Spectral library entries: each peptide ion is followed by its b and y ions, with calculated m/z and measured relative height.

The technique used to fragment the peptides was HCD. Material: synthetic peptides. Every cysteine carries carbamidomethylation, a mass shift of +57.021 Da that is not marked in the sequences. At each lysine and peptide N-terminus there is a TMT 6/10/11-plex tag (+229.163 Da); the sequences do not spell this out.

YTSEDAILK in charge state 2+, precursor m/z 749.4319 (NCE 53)
376.276:0.57 = y1
393.234:0.99 = b1
489.360:0.26 = y2
494.281:0.34 = b2
553.319:0.12 = y8++
581.313:0.19 = b3
602.444:0.04 = y3
673.481:0.04 = y4
710.356:0.16 = b4
825.383:1.00 = b5
896.420:0.08 = b6
1009.504:0.02 = b7

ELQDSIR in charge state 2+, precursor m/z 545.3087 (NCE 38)
175.119:0.75 = y1
288.203:0.07 = y2
359.213:0.31 = b1
375.235:1.00 = y3
472.297:0.18 = b2
490.262:0.04 = y4
600.355:0.13 = b3
618.321:0.04 = y5
715.382:0.52 = b4
731.405:0.12 = y6
802.414:0.23 = b5
915.498:0.05 = b6

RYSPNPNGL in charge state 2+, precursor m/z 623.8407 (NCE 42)
132.102:0.06 = y1
189.123:0.09 = y2
303.166:0.09 = y3
367.213:0.08 = b4++
386.271:0.22 = b1
400.219:0.26 = y4
424.235:1.00 = b5++
472.761:0.44 = b6++
514.262:0.02 = y5
529.783:0.35 = b7++
549.335:0.06 = b2
558.293:0.11 = b8++
611.315:0.02 = y6
636.367:0.14 = b3
733.419:0.10 = b4
847.462:0.83 = b5
944.515:0.02 = b6
1058.558:0.03 = b7
1115.579:0.01 = b8

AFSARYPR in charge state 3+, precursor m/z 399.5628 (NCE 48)
175.119:1.00 = y1
272.172:0.46 = y2
301.207:0.96 = b1
331.690:0.02 = y5++
375.206:0.05 = y6++
381.727:0.15 = b5++
435.235:0.25 = y3
448.276:0.45 = b2
448.741:0.03 = y7++
463.258:0.02 = b6++
535.308:0.27 = b3
606.345:0.08 = b4

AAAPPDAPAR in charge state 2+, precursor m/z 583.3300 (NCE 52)
175.119:0.80 = y1
246.156:0.05 = y2
301.207:0.62 = b1
343.209:0.15 = y3
372.244:0.93 = b2
414.246:1.00 = y4
443.282:0.73 = b3
529.273:0.03 = y5
626.326:0.03 = y6
723.378:0.06 = y7
752.414:0.10 = b6

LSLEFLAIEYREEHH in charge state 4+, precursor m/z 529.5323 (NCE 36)
156.077:0.69 = y1
293.136:0.04 = y2
343.254:0.11 = b1
422.178:0.01 = y3
430.286:0.40 = b2
435.696:0.07 = y6++
500.218:0.09 = y7++
543.370:0.45 = b3
551.221:0.01 = y4
556.760:0.18 = y8++
592.278:0.46 = y9++
648.820:0.18 = y10++
672.413:1.00 = b4
722.354:0.10 = y11++
786.876:0.01 = y12++
819.481:0.45 = b5
870.385:0.06 = y6
932.565:0.02 = b6
999.428:0.10 = y7
1112.512:0.04 = y8
1183.549:0.06 = y9

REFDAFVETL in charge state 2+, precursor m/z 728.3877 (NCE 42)
132.102:0.33 = y1
233.150:0.43 = y2
386.271:0.14 = b1
424.727:0.76 = b5++
498.261:1.00 = b6++
515.314:0.06 = b2
547.795:0.29 = b7++
612.317:0.24 = b8++
662.382:0.06 = b3
777.409:0.90 = b4
848.446:0.51 = b5
995.515:0.47 = b6
1094.583:0.10 = b7
1223.626:0.06 = b8